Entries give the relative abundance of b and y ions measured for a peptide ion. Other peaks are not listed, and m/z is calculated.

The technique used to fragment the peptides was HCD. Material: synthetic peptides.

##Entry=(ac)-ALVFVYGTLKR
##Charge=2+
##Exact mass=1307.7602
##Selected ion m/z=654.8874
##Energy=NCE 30
# Product m/z | Intensity | Ion
326.207 | 100 | b3
227.139 | 95 | b2
983.567 | 57 | y8
737.430 | 47 | y6
473.276 | 42 | b4
836.499 | 31 | y7
492.287 | 30 | y8^2
574.367 | 29 | y5
541.821 | 18 | y9^2
572.344 | 12 | b5
175.119 | 11 | y1
1082.636 | 9 | y9
598.364 | 8 | y10^2
418.753 | 6 | y7^2
369.219 | 5 | y6^2
517.346 | 4 | y4
303.214 | 3 | y2
416.298 | 3 | y3
END

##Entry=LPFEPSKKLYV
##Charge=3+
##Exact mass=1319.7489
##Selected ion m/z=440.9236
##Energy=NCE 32
# Product m/z | Intensity | Ion
834.508 | 100 | y7
417.758 | 58 | y7^2
604.340 | 54 | y10^2
118.086 | 53 | y1
281.150 | 42 | y2
555.813 | 27 | y9^2
522.329 | 22 | y4
211.144 | 20 | b2
464.269 | 20 | b8^2
1110.619 | 17 | y9
963.551 | 16 | y8
737.456 | 14 | y6
END

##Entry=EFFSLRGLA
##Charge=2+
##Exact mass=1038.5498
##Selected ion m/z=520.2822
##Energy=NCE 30
# Product m/z | Intensity | Ion
616.378 | 100 | y6
763.446 | 97 | y7
529.346 | 32 | y5
277.118 | 22 | b2
416.262 | 22 | y4
382.227 | 11 | y7^2
910.515 | 3 | y8
308.692 | 2 | y6^2
780.404 | 2 | b6
203.139 | 1 | y2
424.187 | 1 | b3
455.761 | 1 | y8^2
837.425 | 1 | b7
END

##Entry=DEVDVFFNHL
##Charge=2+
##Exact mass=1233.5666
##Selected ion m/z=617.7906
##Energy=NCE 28
# Product m/z | Intensity | Ion
245.077 | 100 | b2
677.341 | 38 | y5
891.436 | 36 | y7
459.172 | 23 | b4
269.161 | 17 | y2
530.272 | 17 | y4
990.504 | 16 | y8
776.409 | 15 | y6
344.145 | 14 | b3
383.204 | 13 | y3
558.241 | 5 | b5
132.102 | 1 | y1
388.708 | 1 | y6^2
495.756 | 1 | y8^2
END

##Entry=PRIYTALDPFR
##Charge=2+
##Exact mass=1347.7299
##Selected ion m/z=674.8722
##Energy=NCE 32
# Product m/z | Intensity | Ion
419.240 | 100 | y3
930.504 | 95 | b8
175.119 | 11 | y1
1095.583 | 6 | y9
254.161 | 5 | b2
982.499 | 4 | y8
815.477 | 3 | b7
702.393 | 2 | b6
718.388 | 2 | y6
819.436 | 2 | y7
1174.625 | 2 | b10
465.756 | 1 | b8^2
END

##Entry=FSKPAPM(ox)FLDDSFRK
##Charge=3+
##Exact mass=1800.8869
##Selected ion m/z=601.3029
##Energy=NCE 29
# Product m/z | Intensity | Ion
720.353 | 100 | y12^2
636.308 | 81 | y10^2
767.368 | 70 | y6
388.194 | 26 | b7^2
880.452 | 25 | y7
652.341 | 23 | y5
1027.521 | 23 | y8
775.381 | 21 | b7
537.314 | 18 | y4
784.401 | 18 | y13^2
314.676 | 15 | b6^2
827.917 | 15 | y14^2
922.449 | 15 | b8
461.728 | 13 | b8^2
440.730 | 12 | y7^2
671.827 | 11 | y11^2
235.108 | 10 | b2
531.293 | 10 | b5
514.264 | 8 | y8^2
147.113 | 5 | y1
269.161 | 5 | y4^2
326.674 | 5 | y5^2
384.188 | 5 | y6^2
363.203 | 4 | b3
750.347 | 4 | b13^2
1271.609 | 4 | y10
450.282 | 3 | y3
303.214 | 2 | y2
518.270 | 2 | b9^2
587.782 | 2 | y9^2
1174.556 | 2 | y9
575.784 | 1 | b10^2
END

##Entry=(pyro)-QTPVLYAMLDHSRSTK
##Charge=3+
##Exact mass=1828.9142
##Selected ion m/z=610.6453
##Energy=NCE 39
# Product m/z | Intensity | Ion
715.385 | 100 | y6
830.411 | 72 | y7
573.290 | 60 | y10^2
654.822 | 59 | y11^2
943.496 | 53 | y8
409.208 | 47 | b4
310.140 | 46 | b3
578.326 | 41 | y5
537.772 | 39 | y9^2
711.364 | 38 | y12^2
1145.573 | 36 | y10
1074.536 | 31 | y9
147.113 | 30 | y1
472.251 | 21 | y8^2
358.196 | 20 | y6^2
415.709 | 15 | y7^2
213.087 | 14 | b2
760.898 | 14 | y13^2
104.051 | 13 | imm(M)
1308.636 | 13 | y11
335.193 | 11 | y3
491.294 | 9 | y4
248.160 | 7 | y2
522.292 | 5 | b5
809.424 | 5 | y14^2
END

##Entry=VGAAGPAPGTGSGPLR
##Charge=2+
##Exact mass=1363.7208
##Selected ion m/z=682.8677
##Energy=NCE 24
# Product m/z | Intensity | Ion
841.453 | 100 | y9
1009.543 | 60 | y11
533.786 | 43 | y12^2
1066.564 | 41 | y12
524.283 | 40 | b7
505.275 | 35 | y11^2
569.304 | 30 | y13^2
356.193 | 26 | b5
299.171 | 19 | b4
228.134 | 18 | b3
421.230 | 17 | y9^2
604.823 | 16 | y14^2
633.333 | 10 | y15^2
586.331 | 6 | y6
912.490 | 6 | y10
453.246 | 5 | b6
744.400 | 5 | y8
157.097 | 4 | b2
1137.601 | 4 | y13
175.119 | 3 | y1
442.277 | 3 | y4
687.378 | 3 | y7
779.405 | 3 | b10
385.256 | 2 | y3
456.749 | 2 | y10^2
529.309 | 2 | y5
621.336 | 2 | b8
923.458 | 1 | b12
END

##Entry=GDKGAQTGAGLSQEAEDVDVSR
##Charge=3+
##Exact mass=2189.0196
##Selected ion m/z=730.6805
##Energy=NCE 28
# Product m/z | Intensity | Ion
890.421 | 100 | y8
819.384 | 69 | y7
1019.464 | 55 | y9
690.342 | 51 | y6
476.246 | 33 | y4
843.396 | 32 | b10
956.480 | 31 | b11
1234.555 | 30 | y11
575.315 | 27 | y5
361.219 | 17 | y3
1147.523 | 17 | y10
650.810 | 16 | b14^2
786.374 | 16 | b9
1043.512 | 16 | b12
262.151 | 15 | y2
557.268 | 14 | b6
658.315 | 11 | b7
429.209 | 8 | b5
715.337 | 7 | b8
1171.570 | 7 | b13
522.259 | 6 | b12^2
422.201 | 5 | b10^2
478.743 | 5 | b11^2
586.289 | 5 | b13^2
686.329 | 5 | b15^2
175.119 | 4 | y1
358.172 | 4 | b4
617.781 | 4 | y11^2
808.363 | 4 | b17^2
1300.613 | 4 | b14
574.265 | 3 | y10^2
674.323 | 2 | y12^2
702.834 | 2 | y13^2
766.863 | 2 | y15^2
817.387 | 2 | y16^2
881.416 | 2 | y17^2
915.411 | 2 | b19^2
1371.650 | 2 | b15
1404.660 | 2 | y13
945.445 | 1 | y19^2
END

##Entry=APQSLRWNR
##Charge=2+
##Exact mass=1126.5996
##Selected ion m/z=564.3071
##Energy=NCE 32
# Product m/z | Intensity | Ion
175.119 | 100 | y1
528.789 | 97 | y8^2
953.495 | 55 | b8
475.241 | 39 | y3
169.097 | 34 | b2
653.373 | 19 | b6
480.262 | 18 | y7^2
289.162 | 11 | y2
831.458 | 11 | y6
297.156 | 10 | b3
416.233 | 10 | y6^2
384.188 | 8 | b4
372.717 | 6 | y5^2
497.272 | 6 | b5
631.342 | 6 | y4
839.452 | 6 | b7
477.251 | 5 | b8^2
959.517 | 5 | y7
744.426 | 3 | y5
END

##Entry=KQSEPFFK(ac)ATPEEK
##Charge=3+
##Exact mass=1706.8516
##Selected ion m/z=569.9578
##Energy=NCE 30
# Product m/z | Intensity | Ion
674.336 | 100 | y6
502.251 | 86 | y4
717.357 | 61 | b6
844.441 | 51 | y7
603.298 | 49 | y5
473.235 | 36 | b4
570.288 | 27 | b5
864.425 | 27 | b7
991.509 | 26 | y8
496.258 | 23 | y8^2
276.155 | 17 | y2
422.724 | 17 | y7^2
517.769 | 14 | b8^2
618.319 | 8 | y10^2
147.113 | 6 | y1
1034.531 | 6 | b8
251.629 | 5 | y4^2
285.648 | 5 | b5^2
553.287 | 5 | b9^2
302.153 | 4 | y5^2
405.198 | 4 | y3
257.161 | 3 | b2
344.193 | 3 | b3
603.811 | 3 | b10^2
1105.568 | 2 | b9
1138.578 | 1 | y9
END

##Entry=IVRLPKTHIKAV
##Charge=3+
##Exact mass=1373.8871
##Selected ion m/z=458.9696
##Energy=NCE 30
# Product m/z | Intensity | Ion
118.086 | 100 | y1
529.845 | 100 | b9^2
473.303 | 88 | b8^2
189.123 | 87 | y2
593.893 | 79 | b10^2
629.411 | 72 | b11^2
707.493 | 70 | b6
284.184 | 42 | y5^2
482.345 | 38 | b4
404.774 | 36 | b7^2
317.218 | 33 | y3
631.409 | 31 | y11^2
567.361 | 29 | y5
668.409 | 27 | y6
334.708 | 26 | y6^2
354.250 | 26 | b6^2
369.261 | 21 | b3
430.302 | 20 | y4
213.160 | 19 | b2
1058.683 | 18 | b9
581.875 | 16 | y10^2
END